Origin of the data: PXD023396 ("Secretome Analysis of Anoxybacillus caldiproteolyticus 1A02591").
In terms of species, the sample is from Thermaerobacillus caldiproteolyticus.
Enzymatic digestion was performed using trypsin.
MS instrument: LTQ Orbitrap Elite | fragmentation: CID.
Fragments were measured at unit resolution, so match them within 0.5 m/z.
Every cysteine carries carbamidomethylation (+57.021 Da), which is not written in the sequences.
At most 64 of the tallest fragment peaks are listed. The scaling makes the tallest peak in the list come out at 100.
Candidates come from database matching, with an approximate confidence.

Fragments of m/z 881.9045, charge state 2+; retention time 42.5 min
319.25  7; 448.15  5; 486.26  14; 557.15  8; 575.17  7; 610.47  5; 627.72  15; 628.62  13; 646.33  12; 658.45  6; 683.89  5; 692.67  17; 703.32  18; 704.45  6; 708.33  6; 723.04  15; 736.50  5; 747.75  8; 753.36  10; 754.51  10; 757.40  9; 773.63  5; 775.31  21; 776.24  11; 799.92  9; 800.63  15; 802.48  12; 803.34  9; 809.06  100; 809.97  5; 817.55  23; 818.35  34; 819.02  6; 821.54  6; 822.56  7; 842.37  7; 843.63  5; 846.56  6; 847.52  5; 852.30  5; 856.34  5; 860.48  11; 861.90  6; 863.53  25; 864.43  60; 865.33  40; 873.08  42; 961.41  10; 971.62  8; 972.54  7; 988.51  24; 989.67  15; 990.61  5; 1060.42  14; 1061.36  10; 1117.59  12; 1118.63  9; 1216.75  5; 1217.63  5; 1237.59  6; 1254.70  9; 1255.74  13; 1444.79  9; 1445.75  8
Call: YSEEHEWVRVEGDK
Confidence: 0.99
Other possibilities: none in contention
Monoisotopic mass: 1761.7958 Da; Precursor mass error: -0.8 ppm; Protein: Glycine cleavage system H protein (gcvH, A0A7V9Z832); Position in protein: 9-22; Organism: Thermaerobacillus caldiproteolyticus; Observed mass: 1761.794 Da; Stretches of unproven order: S2-E3, G12-D13
Fragment matches: 809.06: b13 2+; 873.08: precursor-H2O 2+; 988.51: y8; 775.31: b6; 703.32: y6; 692.67: y11 2+; 723.04: b11 2+; 800.63: y13 2+; 989.67: y8 isotope; 1060.42: b8; 1117.59: y9; 802.48: y7; 646.33: b5; 776.24: b6 isotope; 1061.36: b8 isotope; 961.41: b7; 1118.63: y9 isotope; 1254.70: y10; 1444.79: b11; 1445.75: b11 isotope; 319.25: y3; 658.45: b10 2+; 704.45: y6 isotope; 1237.59: y10-NH3; 448.15: y4; 1216.75: b9